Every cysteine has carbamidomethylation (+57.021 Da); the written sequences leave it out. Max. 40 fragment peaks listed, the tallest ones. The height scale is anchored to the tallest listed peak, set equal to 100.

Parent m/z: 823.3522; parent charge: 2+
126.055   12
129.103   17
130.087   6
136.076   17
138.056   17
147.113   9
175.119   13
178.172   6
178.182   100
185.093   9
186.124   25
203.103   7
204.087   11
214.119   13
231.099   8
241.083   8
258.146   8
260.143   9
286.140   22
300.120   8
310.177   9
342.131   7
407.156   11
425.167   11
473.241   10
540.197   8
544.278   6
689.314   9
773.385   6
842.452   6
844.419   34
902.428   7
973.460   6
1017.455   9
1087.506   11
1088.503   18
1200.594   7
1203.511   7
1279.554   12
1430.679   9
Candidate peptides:
* (-17.03)-QETTDADETQAYYK [99%]
PTMs: cyclisation to pyroglutamate on the N-terminus; Theoretical neutral mass: 1644.6791 Da; Precursor error: +6.5 ppm; Matched intensity: 29%; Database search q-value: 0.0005; Protein: Ermin (Ermn, Q5EBJ4); Order not fixed by the main ion series: Q1-E2, T9-Q10
Annotated peaks:
| m/z | ion |
|---|---|
| 147.11 | y1 |
| 310.18 | y2 |
| 473.24 | y3 |
| 544.28 | y4 |
| 773.39 | y6 |
| 902.43 | y7 |
| 1017.46 | y8 |
| 1088.50 | y9 |
| 1203.51 | y10 |
| 241.08 | b2 |
| 342.13 | b3 |
| 129.10 | y1-H2O |
| 130.09 | y1-NH3 |
| 425.17 | b4-H2O |
| 540.20 | b5-H2O |
| 136.08 | imm. Y |
Probably co-isolated: NVTELNEPLSNEER, charge 2, m/z 822.40; its peaks: y1 175.12, b2 214.12, y7 844.42, y8 973.46, y9 1087.51, y10 1200.59, y12 1430.68

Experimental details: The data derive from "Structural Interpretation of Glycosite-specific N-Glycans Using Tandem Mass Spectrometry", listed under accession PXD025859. The sample: organism: Mus musculus; material: brain; treatment: fucosidase. The proteins underwent trypsin digestion. Instrument and fragmentation method: Orbitrap Fusion Lumos, HCD.